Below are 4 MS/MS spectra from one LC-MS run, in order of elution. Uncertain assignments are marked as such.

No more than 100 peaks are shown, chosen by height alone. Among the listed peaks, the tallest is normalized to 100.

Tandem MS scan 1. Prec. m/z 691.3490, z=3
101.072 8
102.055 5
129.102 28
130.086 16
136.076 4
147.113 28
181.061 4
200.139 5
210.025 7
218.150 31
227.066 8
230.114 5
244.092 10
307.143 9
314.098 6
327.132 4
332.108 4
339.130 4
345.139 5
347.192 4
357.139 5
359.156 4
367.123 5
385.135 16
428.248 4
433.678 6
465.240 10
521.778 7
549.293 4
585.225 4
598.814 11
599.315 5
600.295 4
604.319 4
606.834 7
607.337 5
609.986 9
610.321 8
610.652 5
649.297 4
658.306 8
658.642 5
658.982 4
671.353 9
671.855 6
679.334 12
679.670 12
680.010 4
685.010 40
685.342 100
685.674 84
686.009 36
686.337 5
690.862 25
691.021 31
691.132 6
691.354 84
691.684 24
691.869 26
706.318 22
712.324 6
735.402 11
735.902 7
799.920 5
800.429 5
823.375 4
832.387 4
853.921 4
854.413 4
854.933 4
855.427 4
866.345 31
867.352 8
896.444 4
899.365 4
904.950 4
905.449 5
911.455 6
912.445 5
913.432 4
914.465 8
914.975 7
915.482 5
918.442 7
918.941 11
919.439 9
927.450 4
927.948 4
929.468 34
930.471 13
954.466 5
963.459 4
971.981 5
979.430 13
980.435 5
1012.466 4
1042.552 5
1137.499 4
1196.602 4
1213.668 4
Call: QDTQEKEGILPERAEEAK picked at isotope +1
Confidence in the match: 0.99
Assigned peaks: y1 (147.11) | y2 (218.15) | y3 (347.19) | y8 (929.47) | y8^2 (465.24) | y9 (1042.55) | y9^2 (521.78) | y11^2 (606.83) | y12^2 (671.35) | y13^2 (735.40) | y14^2 (799.92) | y16^2 (914.47) | y16^3 (609.99) | y17^2 (971.98) | b2 (244.09) | b3 (345.14) | b16^2 (927.45) | y1-18 (129.10) | y1-17 (130.09) | y2-18 (200.14) | y8-18 (911.46) | y8-17 (912.45) | b2-17 (227.07) | b3-18 (327.13) | b6-18 (712.32) | b8-17 (899.37) | b9-17 (1012.47) | b15-18^2 (853.92) | b15-17^2 (854.41) | b16-18^2 (918.44) | b16-17^2 (918.94) | a1 (101.07) | precursor-18^3 (685.01) | precursor-17^3 (685.34) | int TQ (230.11) | int TQE (359.16) | int KEGI (428.25) | imm E (102.06) | y11^2 iso1 (607.34) | y16^3 iso1 (610.32) | y16^3 iso2 (610.65) | y12^2 iso1 (671.86) | precursor-17^3 iso1 (685.67) | precursor-17^3 iso2 (686.01) | precursor-17^3 iso3 (686.34) | y13^2 iso1 (735.90) | y16^2 iso1 (914.98) | y16^2 iso2 (915.48) | b16-17^2 iso1 (919.44) | b16^2 iso1 (927.95) | y8 iso1 (930.47)

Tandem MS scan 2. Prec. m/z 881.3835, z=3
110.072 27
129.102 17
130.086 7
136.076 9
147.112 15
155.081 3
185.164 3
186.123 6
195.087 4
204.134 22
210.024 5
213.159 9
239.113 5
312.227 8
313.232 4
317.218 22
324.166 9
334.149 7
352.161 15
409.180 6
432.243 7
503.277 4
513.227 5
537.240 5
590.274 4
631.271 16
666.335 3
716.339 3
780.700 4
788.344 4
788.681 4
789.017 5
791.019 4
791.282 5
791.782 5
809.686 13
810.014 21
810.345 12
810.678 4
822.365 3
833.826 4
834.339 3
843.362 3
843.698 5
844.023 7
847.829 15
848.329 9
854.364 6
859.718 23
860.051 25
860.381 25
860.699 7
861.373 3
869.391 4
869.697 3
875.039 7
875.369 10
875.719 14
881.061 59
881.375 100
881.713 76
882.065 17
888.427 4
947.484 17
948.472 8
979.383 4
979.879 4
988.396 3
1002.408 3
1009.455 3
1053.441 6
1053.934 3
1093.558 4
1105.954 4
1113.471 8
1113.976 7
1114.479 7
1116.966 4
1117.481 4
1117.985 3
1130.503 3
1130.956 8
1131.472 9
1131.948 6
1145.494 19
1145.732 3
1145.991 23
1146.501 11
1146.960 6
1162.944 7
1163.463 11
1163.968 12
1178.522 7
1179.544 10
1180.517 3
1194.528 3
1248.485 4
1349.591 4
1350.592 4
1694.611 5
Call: MAT[+79.9663]HGQTC[+57.0215]ARPMC[+57.0215]IPPSYADLGK
Confidence in the match: 0.60
Other candidates: MATHGQT[+79.9663]C[+57.0215]ARPMC[+57.0215]IPPSYADLGK - 0.25
The peaks do not settle the modification site.
Assigned peaks for the first candidate: y1 (147.11) | y2 (204.13) | y3 (317.22) | y4 (432.24) | y5 (503.28) | y6 (666.34) | y9 (947.48) | b13^2 (791.78) | b19^2 (1105.95) | b20^2 (1163.46) | y1-18 (129.10) | y1-17 (130.09) | y2-18 (186.12) | y13-17^2 (716.34) | precursor-17^3 (875.72) | precursor^3 (881.38) | int PPSYAD (631.27) | imm H (110.07) | imm Y (136.08) | precursor^3 iso1 (881.71) | b20^2 iso1 (1163.97)

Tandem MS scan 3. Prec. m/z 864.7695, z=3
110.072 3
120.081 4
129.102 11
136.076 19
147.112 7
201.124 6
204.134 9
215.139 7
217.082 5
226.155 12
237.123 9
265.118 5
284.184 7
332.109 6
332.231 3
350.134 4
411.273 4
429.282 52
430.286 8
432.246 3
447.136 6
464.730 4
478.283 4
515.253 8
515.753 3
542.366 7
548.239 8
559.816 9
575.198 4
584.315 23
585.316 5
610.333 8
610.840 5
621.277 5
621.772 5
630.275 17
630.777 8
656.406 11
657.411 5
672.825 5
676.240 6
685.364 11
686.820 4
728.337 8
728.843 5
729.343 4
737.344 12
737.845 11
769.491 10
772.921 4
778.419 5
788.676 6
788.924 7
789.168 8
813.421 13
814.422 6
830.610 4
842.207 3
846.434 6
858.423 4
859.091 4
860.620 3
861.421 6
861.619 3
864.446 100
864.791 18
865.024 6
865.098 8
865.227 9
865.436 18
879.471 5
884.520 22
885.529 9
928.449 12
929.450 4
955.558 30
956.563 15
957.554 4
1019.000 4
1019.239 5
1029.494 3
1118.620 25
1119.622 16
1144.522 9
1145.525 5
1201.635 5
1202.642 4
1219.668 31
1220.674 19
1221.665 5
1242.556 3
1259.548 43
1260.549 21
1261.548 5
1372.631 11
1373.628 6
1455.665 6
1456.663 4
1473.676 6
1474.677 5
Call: NAREITQDTN[+0.9840]DITYADLNLPKGK picked at isotope +1
Confidence in the match: 0.90
Assigned peaks: y1 (147.11) | y2 (204.13) | y3 (332.23) | y4 (429.28) | y5 (542.37) | y6 (656.41) | y7 (769.49) | y8 (884.52) | y9 (955.56) | y9^2 (478.28) | y10 (1118.62) | y10^2 (559.82) | y11 (1219.67) | y11^2 (610.33) | b5 (584.32) | b6 (685.36) | b7 (813.42) | b8 (928.45) | b8^2 (464.73) | b9 (1029.49) | b9^2 (515.25) | b10 (1144.52) | b11 (1259.55) | b11^2 (630.28) | b12 (1372.63) | b12^2 (686.82) | b13 (1473.68) | b13^2 (737.34) | y1-18 (129.10) | y4-18 (411.27) | b11-18^2 (621.28) | b13-18 (1455.67) | b13-18^2 (728.34) | int IT (215.14) | int DT (217.08) | int PK (226.16) | int TY-28 (237.12) | int TY (265.12) | int DTN[+0.9840] (332.11) | int YAD (350.13) | int DTN[+0.9840]D (447.14) | imm Y (136.08) | y4 iso1 (430.29) | b9^2 iso1 (515.75) | b5 iso1 (585.32) | y11^2 iso1 (610.84) | b11^2 iso1 (630.78) | y6 iso1 (657.41) | b13-18^2 iso1 (728.84) | b13-18^2 iso2 (729.34) | b13^2 iso1 (737.85) | b7 iso1 (814.42) | y8 iso1 (885.53) | b8 iso1 (929.45) | y9 iso1 (956.56) | y10 iso1 (1119.62) | b10 iso1 (1145.53) | y11 iso1 (1220.67) | b11 iso1 (1260.55) | b11 iso2 (1261.55) | b12 iso1 (1373.63) | b13-18 iso1 (1456.66) | b13 iso1 (1474.68)

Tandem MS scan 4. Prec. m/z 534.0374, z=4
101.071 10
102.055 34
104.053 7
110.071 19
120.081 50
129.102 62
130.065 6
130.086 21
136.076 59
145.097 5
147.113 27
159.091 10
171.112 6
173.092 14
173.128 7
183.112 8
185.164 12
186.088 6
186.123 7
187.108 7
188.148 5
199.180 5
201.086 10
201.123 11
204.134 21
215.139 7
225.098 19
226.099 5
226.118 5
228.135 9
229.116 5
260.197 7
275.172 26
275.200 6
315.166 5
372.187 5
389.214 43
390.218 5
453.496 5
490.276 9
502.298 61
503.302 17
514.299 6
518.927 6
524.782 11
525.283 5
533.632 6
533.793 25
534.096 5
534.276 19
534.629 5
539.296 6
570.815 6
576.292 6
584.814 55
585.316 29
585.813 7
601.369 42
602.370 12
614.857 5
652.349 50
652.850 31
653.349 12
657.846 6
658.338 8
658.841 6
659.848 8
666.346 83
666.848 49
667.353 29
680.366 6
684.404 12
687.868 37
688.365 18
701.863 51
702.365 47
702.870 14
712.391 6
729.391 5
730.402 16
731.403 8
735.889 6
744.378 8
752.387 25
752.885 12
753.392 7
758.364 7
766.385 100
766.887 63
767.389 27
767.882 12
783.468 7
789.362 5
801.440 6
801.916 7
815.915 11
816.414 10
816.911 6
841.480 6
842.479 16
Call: ETRRLPWATGYAEVINAGK picked at isotope +1
Confidence in the match: 0.99
Assigned peaks: y1 (147.11) | y2 (204.13) | y3 (275.17) | y4 (389.21) | y5 (502.30) | y6 (601.37) | y7 (730.40) | y8 (801.44) | b10^2 (584.81) | b11^2 (666.35) | b12^2 (701.86) | b13^2 (766.39) | b14^2 (815.92) | y1-18 (129.10) | y1-17 (130.09) | y2-18 (186.12) | y2-17 (187.11) | y4-17 (372.19) | a1 (102.06) | int AT-28 (145.10) | int AT (173.09) | int NA (186.09) | int AE (201.09) | int EV-28 (201.12) | int IN (228.14) | int EV (229.12) | imm Y (136.08) | imm W (159.09) | y4 iso1 (390.22) | y5 iso1 (503.30) | b10^2 iso1 (585.32) | b10^2 iso2 (585.81) | y6 iso1 (602.37) | b11^2 iso1 (666.85) | b11^2 iso2 (667.35) | b12^2 iso1 (702.37) | b12^2 iso2 (702.87) | y7 iso1 (731.40) | b13^2 iso1 (766.89) | b13^2 iso2 (767.39) | b14^2 iso1 (816.41) | b14^2 iso2 (816.91)

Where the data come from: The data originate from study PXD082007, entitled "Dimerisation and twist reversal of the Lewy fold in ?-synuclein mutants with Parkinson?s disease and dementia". Sample from Homo sapiens. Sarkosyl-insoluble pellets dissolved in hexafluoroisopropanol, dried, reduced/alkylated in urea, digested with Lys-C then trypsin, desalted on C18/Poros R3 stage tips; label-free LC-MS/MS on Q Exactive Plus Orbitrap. Recorded for this sample: material: brain; extract: sarkosyl-insoluble fraction; clinical group: Parkinson's disease; method: label-free LC-MS/MS, Q Exactive Plus. The protease used was trypsin. Fragmentation used: HCD.